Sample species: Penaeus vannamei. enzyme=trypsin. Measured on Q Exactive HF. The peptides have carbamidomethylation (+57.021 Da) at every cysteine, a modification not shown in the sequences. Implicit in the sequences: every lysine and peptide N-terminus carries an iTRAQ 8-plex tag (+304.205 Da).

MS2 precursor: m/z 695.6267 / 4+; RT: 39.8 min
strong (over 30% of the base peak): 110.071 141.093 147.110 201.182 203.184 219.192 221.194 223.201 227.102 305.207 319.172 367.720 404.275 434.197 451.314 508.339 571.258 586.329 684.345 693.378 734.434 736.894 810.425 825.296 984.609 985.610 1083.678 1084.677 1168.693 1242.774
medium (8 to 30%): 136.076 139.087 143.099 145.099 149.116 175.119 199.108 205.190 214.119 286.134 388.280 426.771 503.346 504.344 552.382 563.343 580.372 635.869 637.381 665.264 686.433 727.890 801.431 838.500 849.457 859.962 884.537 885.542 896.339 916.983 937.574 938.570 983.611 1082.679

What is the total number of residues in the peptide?
Length: 17 residues.

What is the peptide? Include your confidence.
KDFGDVNSFVNVDPEGK
Reliability: high

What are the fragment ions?
367.720 = y4^2+ | 426.771 = b2^2+ | 451.314 = y1 | 508.339 = y2 | 586.329 = b5^2+ | 635.869 = b6^2+ | 637.381 = y3 | 727.890 = b8-NH3^2+ | 734.434 = y4 | 801.431 = b9-NH3^2+ | 849.457 = y5

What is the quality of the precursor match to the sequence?
Taking 695.6312 as the calculated m/z, the error equals -6.4 ppm.